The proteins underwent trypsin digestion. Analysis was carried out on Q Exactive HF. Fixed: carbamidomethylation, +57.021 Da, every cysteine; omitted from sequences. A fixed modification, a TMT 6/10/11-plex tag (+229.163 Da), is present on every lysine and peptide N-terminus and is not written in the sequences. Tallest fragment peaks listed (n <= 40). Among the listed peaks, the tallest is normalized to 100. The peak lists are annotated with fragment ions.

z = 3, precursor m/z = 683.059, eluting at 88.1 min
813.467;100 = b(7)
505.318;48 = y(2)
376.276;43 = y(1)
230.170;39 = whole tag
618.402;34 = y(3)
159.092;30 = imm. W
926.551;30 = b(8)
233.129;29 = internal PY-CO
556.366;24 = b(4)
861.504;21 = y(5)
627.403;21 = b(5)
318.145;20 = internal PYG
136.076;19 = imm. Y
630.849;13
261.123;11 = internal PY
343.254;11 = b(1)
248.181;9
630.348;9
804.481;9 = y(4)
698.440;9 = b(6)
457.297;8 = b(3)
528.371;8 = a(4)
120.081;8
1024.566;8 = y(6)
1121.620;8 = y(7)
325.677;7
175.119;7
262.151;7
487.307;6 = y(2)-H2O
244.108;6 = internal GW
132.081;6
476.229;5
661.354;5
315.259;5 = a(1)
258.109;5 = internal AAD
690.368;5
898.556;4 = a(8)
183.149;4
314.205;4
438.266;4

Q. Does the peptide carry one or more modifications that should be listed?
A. None.

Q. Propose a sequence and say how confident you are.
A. IGGVAADLPYGWLEK
Certainty: confident